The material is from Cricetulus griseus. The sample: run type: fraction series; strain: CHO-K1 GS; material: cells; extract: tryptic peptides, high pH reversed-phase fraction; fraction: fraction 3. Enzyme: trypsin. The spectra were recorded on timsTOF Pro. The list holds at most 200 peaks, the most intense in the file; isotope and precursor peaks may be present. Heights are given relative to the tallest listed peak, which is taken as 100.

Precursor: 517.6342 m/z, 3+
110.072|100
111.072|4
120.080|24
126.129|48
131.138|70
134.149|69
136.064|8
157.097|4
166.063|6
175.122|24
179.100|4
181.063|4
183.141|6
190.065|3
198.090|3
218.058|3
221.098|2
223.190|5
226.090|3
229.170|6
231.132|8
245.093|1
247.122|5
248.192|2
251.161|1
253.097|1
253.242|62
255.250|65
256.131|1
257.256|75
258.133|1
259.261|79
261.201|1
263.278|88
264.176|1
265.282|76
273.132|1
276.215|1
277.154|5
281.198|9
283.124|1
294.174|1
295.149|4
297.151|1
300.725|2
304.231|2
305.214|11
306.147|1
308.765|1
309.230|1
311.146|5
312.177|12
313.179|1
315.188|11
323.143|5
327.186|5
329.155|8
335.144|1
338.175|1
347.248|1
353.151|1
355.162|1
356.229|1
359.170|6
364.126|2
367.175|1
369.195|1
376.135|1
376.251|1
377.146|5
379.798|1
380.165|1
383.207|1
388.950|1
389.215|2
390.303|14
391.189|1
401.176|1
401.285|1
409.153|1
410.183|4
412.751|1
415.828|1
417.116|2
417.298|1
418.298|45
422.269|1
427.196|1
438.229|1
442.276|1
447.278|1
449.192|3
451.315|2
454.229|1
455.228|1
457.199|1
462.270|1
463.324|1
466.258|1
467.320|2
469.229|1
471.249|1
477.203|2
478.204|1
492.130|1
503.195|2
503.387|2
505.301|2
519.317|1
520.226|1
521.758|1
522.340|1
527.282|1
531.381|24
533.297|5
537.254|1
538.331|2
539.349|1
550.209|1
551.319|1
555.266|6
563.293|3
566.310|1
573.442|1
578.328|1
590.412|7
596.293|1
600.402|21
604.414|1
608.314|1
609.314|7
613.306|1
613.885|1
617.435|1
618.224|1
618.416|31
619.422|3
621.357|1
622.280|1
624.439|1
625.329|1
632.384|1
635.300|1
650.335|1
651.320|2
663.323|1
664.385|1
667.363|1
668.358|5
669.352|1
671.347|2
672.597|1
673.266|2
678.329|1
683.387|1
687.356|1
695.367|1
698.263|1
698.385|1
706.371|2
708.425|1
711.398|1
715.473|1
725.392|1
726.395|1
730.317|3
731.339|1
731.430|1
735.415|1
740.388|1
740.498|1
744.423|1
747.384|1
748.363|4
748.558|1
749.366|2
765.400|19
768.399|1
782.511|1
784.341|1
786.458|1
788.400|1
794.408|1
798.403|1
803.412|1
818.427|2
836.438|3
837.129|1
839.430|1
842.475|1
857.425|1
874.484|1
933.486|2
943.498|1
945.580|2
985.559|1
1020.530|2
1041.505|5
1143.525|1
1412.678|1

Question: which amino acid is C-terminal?
R, arginine.

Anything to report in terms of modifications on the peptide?
Yes, it has a TMTpro tag on the N-terminus.

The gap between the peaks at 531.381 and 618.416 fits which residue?
Gap: 87.035 | Match: serine (S) | Residue mass: 87.032

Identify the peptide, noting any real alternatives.
[+304.2071]-LLSPAPLQDHR
ID confidence: 99%

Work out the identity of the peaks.
110.072 (Imm-H); 126.129 (tag reporter); 131.138 (tag reporter); 134.149 (tag reporter); 175.122 (y1); 256.131 (internal-SPA); 295.149 (y2-NH3); 305.214 (intact tag); 312.177 (y2); 313.179 (y2+i); 383.207 (y6^2); 390.303 (a1); 410.183 (y3-NH3); 418.298 (b1); 454.229 (internal-PLQD); 455.228 (internal-PLQD+i); 503.387 (a2); 531.381 (b2); 537.254 (y4-H2O); 555.266 (y4); 590.412 (a3); 600.402 (b3-H2O); 618.416 (b3); 619.422 (b3+i); 650.335 (y5-H2O); 651.320 (y5-NH3); 668.358 (y5); 715.473 (b4); 747.384 (y6-H2O); 748.363 (y6-NH3); 749.366 (y6-NH3+i); 765.400 (y6); 818.427 (y7-H2O); 836.438 (y7); 933.486 (y8); 1020.530 (y9)

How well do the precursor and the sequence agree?
By calculation the m/z is 517.6373, which means an error of -6.0 ppm.

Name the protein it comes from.
GH3 domain-containing protein isoform X1 (Ghdc, A0A9J7GGX7), residues 152 to 162.

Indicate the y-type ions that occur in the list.
y1, y2, y4, y5, y6, y7, y8 and y9.

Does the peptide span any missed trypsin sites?
The peptide contains none.